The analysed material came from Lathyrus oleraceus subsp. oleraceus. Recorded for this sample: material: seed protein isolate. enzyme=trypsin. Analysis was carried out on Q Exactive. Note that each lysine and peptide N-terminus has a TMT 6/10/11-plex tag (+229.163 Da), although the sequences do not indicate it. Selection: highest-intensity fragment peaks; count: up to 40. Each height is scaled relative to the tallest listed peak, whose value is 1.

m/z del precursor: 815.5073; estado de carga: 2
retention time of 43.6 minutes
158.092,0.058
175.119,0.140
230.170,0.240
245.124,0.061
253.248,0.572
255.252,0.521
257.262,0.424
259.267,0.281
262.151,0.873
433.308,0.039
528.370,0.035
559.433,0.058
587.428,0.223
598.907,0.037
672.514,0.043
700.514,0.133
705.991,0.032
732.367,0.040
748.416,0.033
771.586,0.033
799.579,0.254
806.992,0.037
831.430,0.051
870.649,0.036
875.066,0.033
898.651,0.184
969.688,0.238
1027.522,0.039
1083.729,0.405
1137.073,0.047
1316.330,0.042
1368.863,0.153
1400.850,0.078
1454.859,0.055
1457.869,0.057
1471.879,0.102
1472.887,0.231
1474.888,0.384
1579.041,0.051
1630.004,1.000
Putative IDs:
- KLVVANIGDSR	99%
Modified residues: only the fixed ones; Formula: C66[13C]8H130N18[15N]2O20; Matched intensity: 58%; From protein: protein-serine/threonine phosphatase (KIW84_044255, A0A9D4XI04); Position in protein: 144-154
Assigned peaks:
175.119,y1+
262.151,y2+
732.367,y7+
831.430,y8+
587.428,b1+
700.514,b2+
799.579,b3+
898.651,b4+
969.688,b5+
1083.729,b6+
598.907,b7++
1368.863,b9+
158.092,y1-NH3+
245.124,y2-NH3+
559.433,a1+
672.514,a2+
771.586,a3+
870.649,a4+
806.992,precursor-NH3++
1630.004,precursor+
230.170,cleaved tag